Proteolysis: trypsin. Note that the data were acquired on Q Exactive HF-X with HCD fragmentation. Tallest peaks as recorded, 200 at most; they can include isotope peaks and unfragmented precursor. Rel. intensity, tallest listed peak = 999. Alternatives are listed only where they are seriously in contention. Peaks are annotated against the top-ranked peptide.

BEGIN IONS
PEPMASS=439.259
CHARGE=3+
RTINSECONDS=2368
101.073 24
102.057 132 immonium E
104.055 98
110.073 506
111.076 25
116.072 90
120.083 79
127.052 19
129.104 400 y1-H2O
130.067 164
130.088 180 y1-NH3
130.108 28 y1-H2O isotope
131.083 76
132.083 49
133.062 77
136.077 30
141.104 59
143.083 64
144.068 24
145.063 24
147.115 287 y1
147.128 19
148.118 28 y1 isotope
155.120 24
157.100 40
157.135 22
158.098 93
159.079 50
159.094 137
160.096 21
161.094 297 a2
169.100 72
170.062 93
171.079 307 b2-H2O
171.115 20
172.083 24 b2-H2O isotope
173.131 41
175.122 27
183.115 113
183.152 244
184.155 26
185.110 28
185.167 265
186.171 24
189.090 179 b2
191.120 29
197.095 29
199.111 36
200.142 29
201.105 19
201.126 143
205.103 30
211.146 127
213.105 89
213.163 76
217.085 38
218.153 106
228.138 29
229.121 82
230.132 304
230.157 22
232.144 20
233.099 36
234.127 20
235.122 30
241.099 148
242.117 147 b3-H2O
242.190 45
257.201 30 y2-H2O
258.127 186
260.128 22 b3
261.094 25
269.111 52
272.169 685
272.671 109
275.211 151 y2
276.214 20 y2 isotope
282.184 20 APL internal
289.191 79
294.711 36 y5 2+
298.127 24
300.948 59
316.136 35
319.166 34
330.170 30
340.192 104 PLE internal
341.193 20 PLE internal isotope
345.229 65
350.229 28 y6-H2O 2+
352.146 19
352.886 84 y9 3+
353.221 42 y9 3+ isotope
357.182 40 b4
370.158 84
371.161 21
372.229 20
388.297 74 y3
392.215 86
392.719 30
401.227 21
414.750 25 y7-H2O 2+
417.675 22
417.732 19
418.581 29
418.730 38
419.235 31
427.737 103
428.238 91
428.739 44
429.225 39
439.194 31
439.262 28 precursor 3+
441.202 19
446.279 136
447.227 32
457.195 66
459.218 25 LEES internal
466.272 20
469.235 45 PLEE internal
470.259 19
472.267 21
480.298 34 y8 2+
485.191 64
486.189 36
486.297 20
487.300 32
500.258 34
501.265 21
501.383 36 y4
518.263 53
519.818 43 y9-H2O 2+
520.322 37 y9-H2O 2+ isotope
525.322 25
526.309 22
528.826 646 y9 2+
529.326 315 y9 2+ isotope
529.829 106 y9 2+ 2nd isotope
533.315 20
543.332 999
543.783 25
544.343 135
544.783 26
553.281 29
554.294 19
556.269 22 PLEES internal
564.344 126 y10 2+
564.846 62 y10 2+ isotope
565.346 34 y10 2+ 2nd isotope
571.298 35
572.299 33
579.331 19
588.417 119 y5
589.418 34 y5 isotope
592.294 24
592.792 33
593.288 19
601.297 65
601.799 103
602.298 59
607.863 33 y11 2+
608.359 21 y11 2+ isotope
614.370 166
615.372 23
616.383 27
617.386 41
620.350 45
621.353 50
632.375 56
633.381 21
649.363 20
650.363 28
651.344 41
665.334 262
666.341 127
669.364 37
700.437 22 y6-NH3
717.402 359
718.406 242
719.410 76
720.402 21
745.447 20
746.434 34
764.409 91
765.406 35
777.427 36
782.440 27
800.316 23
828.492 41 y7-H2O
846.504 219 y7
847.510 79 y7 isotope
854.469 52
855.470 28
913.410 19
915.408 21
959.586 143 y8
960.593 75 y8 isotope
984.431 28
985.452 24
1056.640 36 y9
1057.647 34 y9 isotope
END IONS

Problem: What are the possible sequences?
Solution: TSAPLEESLIKK - 99%
Probably co-isolated: LDTMHPSMLAAK/3 at m/z 438.90, with 218.153: y2; 229.121: b2; 289.191: y3; 330.170: b3; 533.315: y5; 620.350: y6; 717.402: y7; 854.469: y8